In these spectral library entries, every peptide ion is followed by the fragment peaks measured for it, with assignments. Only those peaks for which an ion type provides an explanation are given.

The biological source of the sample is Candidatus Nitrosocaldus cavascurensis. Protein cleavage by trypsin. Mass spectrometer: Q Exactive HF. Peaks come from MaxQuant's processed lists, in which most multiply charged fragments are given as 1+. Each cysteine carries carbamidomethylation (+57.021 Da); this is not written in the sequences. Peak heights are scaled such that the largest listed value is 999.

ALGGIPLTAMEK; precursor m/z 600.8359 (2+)
84.081 37 imm. K-NH3
86.097 909 imm. L/I
129.102 41 y1-H2O
130.086 24 y1-NH3
147.113 52 y1
157.134 441 a2
183.149 29 internal-IP-CO
185.128 178 b2
211.144 26 internal-IP
228.134 107 internal-LGG
242.150 34 b3
271.176 78 a4
276.155 24 y2
299.171 384 b4
312.191 45 internal-PLT
341.217 22 internal-LGGI
383.229 74 internal-PLTA
384.260 206 a5
407.194 72 y3
412.255 33 b5
478.232 77 y4
514.269 57 internal-PLTAM
579.280 125 y5
643.312 59 internal-PLTAME
692.368 25 y6
771.409 35 y7-H2O
789.417 999 y7
959.524 28 y9
1016.543 313 y10
Confidence in the match: 99%